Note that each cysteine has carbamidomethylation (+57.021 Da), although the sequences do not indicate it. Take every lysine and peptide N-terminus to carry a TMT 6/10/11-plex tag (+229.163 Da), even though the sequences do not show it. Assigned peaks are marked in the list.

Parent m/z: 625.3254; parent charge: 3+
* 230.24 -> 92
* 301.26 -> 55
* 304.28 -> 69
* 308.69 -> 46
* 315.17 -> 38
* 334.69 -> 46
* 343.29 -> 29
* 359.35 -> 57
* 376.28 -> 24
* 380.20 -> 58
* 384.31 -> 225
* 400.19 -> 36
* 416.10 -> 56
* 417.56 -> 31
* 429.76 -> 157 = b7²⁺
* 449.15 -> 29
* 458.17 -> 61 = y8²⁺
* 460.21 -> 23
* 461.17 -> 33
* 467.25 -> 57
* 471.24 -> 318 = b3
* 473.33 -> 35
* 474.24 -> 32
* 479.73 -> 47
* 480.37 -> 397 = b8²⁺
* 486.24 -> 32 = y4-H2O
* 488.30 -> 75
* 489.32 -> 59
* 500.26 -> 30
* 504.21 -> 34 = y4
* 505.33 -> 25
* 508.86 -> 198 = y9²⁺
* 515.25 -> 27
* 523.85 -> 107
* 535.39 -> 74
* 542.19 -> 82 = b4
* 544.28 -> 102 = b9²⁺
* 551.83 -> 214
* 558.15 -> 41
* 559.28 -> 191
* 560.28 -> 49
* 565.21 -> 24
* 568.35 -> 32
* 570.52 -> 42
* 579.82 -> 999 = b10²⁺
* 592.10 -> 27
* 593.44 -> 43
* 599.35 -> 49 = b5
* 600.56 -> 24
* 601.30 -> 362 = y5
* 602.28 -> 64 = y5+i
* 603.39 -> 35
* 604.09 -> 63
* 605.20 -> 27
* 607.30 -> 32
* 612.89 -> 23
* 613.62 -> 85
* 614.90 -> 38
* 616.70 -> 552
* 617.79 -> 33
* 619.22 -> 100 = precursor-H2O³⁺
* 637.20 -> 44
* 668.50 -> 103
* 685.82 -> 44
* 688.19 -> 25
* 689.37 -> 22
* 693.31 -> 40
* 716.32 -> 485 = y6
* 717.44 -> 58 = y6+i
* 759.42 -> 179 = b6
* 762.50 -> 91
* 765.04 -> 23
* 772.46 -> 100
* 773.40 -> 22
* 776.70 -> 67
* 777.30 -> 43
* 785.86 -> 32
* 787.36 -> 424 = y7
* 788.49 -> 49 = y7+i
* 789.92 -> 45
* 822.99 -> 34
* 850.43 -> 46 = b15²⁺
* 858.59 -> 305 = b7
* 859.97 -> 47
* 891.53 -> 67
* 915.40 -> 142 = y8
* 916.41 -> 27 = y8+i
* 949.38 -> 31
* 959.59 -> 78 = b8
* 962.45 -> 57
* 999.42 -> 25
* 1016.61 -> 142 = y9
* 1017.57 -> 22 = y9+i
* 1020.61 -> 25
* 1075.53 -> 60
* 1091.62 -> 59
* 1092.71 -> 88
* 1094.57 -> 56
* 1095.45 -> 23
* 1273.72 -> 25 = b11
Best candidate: AVAAGCVTQADPSIER
ID confidence: 99%
Other contenders: none
Modifications: only the fixed ones
Formula: C75[13C]4H133N22[15N]O27S
Error: -1.2 ppm
Bonds covered: 11 of 15
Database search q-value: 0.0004
Protein: CDK5 regulatory subunit-associated protein (PAPYR_4026, A0ABQ8UL81)
Protein positions: 134-149
Species: Paratrimastix pyriformis
Measured neutral mass: 1872.954 Da

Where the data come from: Material from Paratrimastix pyriformis was analysed. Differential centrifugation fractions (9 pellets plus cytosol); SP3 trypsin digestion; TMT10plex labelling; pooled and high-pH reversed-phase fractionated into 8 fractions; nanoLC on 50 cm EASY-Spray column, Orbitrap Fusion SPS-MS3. Experimental condition: material: cells; tmt channels: differential centrifugation subcellular fractions (LOPIT). Proteolysis: trypsin. MS instrument: Orbitrap Fusion | fragmentation: CID. MS2 resolution: low (0.5 m/z tolerance).